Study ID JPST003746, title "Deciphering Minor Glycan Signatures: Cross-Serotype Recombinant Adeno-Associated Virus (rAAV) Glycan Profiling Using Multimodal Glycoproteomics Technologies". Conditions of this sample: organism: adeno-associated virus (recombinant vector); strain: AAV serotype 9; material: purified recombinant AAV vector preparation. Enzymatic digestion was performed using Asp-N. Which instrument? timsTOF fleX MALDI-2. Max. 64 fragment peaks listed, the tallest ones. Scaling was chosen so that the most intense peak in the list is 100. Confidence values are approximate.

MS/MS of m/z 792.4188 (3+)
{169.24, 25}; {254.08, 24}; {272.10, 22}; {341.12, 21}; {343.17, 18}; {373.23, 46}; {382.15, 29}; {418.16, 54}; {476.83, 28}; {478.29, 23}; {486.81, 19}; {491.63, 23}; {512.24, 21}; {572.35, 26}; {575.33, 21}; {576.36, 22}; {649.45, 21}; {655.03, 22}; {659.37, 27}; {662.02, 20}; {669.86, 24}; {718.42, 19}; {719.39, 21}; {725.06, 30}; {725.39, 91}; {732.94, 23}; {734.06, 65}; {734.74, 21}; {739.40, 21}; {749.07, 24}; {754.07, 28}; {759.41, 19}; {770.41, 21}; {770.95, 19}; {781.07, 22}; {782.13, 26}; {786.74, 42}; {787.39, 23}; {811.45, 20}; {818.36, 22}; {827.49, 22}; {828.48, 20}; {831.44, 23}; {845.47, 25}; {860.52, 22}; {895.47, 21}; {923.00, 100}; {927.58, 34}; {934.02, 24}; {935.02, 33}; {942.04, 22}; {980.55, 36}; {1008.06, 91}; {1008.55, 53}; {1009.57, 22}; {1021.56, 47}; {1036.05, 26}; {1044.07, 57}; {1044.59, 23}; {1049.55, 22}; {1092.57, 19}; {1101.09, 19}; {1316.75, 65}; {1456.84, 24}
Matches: {"DSSAGIGKSGAQPAKKRLNFGQTG": "90%"}
Modified residues: none | Elemental formula: C100H167N33O34 | Monoisotopic mass: 2374.2353 Da | Bond coverage: 7 of 23 | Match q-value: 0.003 | Observed mass: 2374.235 Da | Stretches of unproven order: S2-A4, G7-Q12, P13-N19, F20-G21, Q22-G24
Interpreted peaks:
| m/z | ion |
|---|---|
| 1316.75 | y12 |
| 923.00 | y18 2+ |
| 1008.06 | y20 2+ |
| 754.07 | y23 3+ |
| 418.16 | b5 |
| 934.02 | b19 2+ |
| 1036.05 | b21 2+ |
| 811.45 | b17-H2O 2+ |
| 786.74 | precursor-NH3 3+ |